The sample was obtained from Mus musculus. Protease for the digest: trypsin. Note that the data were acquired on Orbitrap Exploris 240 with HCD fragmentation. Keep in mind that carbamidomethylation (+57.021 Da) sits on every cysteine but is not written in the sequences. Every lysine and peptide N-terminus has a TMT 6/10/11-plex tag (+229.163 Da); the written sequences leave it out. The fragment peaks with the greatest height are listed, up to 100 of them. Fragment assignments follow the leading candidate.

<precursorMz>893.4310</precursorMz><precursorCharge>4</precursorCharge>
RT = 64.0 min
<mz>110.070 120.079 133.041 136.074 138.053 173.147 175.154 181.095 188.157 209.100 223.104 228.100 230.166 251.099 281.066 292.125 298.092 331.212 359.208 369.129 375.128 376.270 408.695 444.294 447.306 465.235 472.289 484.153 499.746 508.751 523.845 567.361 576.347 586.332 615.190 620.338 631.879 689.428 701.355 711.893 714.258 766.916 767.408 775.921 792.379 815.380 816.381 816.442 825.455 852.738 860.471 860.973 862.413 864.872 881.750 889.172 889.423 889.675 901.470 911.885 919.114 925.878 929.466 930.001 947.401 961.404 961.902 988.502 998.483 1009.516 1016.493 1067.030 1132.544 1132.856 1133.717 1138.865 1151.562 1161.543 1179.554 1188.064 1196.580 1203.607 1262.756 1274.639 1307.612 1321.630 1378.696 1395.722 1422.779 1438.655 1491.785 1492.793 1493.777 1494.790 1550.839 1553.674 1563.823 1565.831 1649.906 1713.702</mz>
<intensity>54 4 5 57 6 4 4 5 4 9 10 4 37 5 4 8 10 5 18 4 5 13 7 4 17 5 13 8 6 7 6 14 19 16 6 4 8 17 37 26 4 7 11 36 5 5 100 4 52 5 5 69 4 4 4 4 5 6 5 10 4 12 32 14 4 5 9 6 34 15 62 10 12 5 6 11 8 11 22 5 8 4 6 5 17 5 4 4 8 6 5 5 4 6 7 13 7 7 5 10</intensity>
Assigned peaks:
b5	816.38
y11++	860.97
b7	1016.49
imm. Y	136.07
imm. H	110.07
y10++	825.46
b4	701.36
cleaved tag	230.17
y9++	775.92
b7-H2O	998.48
b6	929.47
y8++	711.89
b8	1179.55
y3	576.35
b1	359.21
y2	447.31
b9	1307.61
y4	689.43
b3	586.33
y13++	1009.52
y6++	567.36
b11	1553.67
b2	472.29
y1	376.27
b13++	925.88
y15++	1132.54
y9-NH3++	767.41
b8-H2O	1161.54
b12	1713.70
y14++	1067.03
internal-SY-CO	223.10
internal-CH	298.09
internal-HA	209.10
b14++ M+1	961.90
y7++	631.88
a8	1151.56
y16++	1196.58
internal-YQ	292.13
internal-DCHA	484.15
y8	1422.78
y9-H2O++	766.92
y9	1550.84
b10	1438.66
a7	988.50
y7	1262.76
y6	1133.72
precursor-NH3++++ M+2	889.68
y5++	523.85
a6	901.47
y16-NH3++	1188.06
b14++	961.40
imm. C(cam)	133.04
internal-SY	251.10
internal-QMD	375.13
a1	331.21
y18++	1321.63
precursor-NH3++++ M+1	889.42
y10	1649.91
a2	444.29
precursor-NH3++++	889.17
internal-CHA	369.13
y19+++	919.11
Assignment: EINDDLSYQMDCHAVQCESKLEAK - secure
PTMs: only the fixed ones
Calculated monoisotopic mass: 3569.7409 Da
Precursor error: -12.9 ppm
Intensity explained: 84%
Protein match: PTB-containing, cubilin and LRP1-interacting protein (Pid1, Q3UBG2)
Residues: 153-176
Taxon: Mus musculus
Measured neutral mass: 3569.695 Da